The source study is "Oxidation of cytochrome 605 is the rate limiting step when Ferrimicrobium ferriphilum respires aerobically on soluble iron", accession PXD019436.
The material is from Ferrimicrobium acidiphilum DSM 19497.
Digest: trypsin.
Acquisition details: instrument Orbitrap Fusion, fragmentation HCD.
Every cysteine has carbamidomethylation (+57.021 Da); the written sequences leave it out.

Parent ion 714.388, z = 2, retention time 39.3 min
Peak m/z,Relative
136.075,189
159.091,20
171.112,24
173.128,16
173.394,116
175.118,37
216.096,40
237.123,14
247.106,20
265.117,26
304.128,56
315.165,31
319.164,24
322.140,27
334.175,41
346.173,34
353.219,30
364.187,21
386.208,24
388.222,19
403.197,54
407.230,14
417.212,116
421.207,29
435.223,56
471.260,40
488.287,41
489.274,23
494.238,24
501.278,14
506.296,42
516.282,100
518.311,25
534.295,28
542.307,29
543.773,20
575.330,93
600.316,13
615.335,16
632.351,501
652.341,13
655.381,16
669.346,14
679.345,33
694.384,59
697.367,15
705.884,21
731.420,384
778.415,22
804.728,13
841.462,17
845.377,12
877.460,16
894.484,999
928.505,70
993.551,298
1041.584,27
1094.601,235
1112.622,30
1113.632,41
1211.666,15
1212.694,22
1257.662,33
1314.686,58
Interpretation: LGYTVYVGGPFVR
Estimated confidence: secure
Alternative assignments: nothing close
Modifications: none; Calculated mass: 1426.7609 Da; Matched intensity: 79%; Backbone bonds with an ion: 10 of 12; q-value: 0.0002; Source protein: Uncharacterized protein (FEAC_12810, A0A0D8FV17); Organism: Ferrimicrobium acidiphilum; Observed mass: 1426.761 Da
Peak annotations: {"y8": 894.484, "y6": 632.351, "y7": 731.420, "y9": 993.551, "y10": 1094.601, "Y immonium": 136.075, "b4-18": 417.212, "b5-18": 516.282, "y5": 575.330, "y12": 1314.686, "b4": 435.223, "internal GYT-18": 304.128, "a5": 506.296, "b3": 334.175, "y1": 175.118, "internal YTV-18": 346.173, "b6-18": 679.345, "y11": 1257.662, "internal GYTV": 421.207, "b5": 534.295, "internal GYT": 322.140, "internal YT": 265.117, "y4": 518.311, "b2": 171.112, "b7-18": 778.415, "internal YTV": 364.187, "internal YT-18": 247.106, "y8-17": 877.460, "y4-17": 501.278, "a4": 407.230, "internal YT-28": 237.123}
Another precursor seems to contribute: SQVAISWLGVGPGR, charge 2, m/z 713.89; its peaks: b2 216.096, b3 315.165, y6 542.307, y9 928.505, y10 1041.584, y11 1112.622